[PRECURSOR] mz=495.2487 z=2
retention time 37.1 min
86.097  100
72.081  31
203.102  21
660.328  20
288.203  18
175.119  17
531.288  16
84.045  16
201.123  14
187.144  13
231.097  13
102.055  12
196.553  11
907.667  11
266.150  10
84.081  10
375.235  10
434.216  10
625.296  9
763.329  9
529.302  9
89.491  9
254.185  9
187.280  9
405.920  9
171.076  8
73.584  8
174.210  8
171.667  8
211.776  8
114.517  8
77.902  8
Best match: LSEEEQVR, long shot, 30%; LSEEAVGER, long shot, 20%; ESIENEIR, long shot, 15%; TVEELDQR, long shot, 15%
Assigned peaks for the leading candidate:
mz,ion
72.081,imm. V
84.045,imm. E-18
86.097,imm. L/I
102.055,imm. E
175.119,y(1)
201.123,b(2)
266.150,y(4)^2
531.288,y(4)
660.328,y(5)

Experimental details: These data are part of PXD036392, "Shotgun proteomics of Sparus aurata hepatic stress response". The sample derives from Sparus aurata. The sample: material: liver; trial: hypoxia; time: 48 h. The enzyme used for digestion was trypsin. Acquisition was done on Q Exactive.